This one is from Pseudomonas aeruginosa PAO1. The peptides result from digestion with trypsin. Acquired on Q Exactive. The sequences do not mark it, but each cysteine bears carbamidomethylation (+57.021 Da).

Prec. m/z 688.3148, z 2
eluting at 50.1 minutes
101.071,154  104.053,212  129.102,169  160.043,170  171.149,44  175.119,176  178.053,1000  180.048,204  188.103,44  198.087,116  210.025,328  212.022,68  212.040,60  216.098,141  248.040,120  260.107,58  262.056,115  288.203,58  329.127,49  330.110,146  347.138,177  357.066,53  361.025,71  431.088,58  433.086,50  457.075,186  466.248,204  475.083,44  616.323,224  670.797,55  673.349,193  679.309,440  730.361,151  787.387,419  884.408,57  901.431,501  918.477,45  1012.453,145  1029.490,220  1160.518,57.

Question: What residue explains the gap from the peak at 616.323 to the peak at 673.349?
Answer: A difference of 57.026 is observed; it matches glycine (G), residue mass 57.021.

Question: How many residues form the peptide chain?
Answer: 13 residues.

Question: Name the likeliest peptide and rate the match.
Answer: QSMQNGGGPACLR
Certainty: 99%

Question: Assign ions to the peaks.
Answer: y1 (175.119), y2 (288.203), y5 (616.323), y6 (673.349), y7 (730.361), y8 (787.387), y9 (901.431), y10 (1029.490), y11 (1160.518), b2 (216.098), b3 (347.138), y9-NH3 (884.408), y10-NH3 (1012.453), b2-H2O (198.087), b3-H2O (329.127), b3-NH3 (330.110), a1 (101.071), a2 (188.103), precursor-H2O(2+) (679.309), int. MQ (260.107), M immonium (104.053)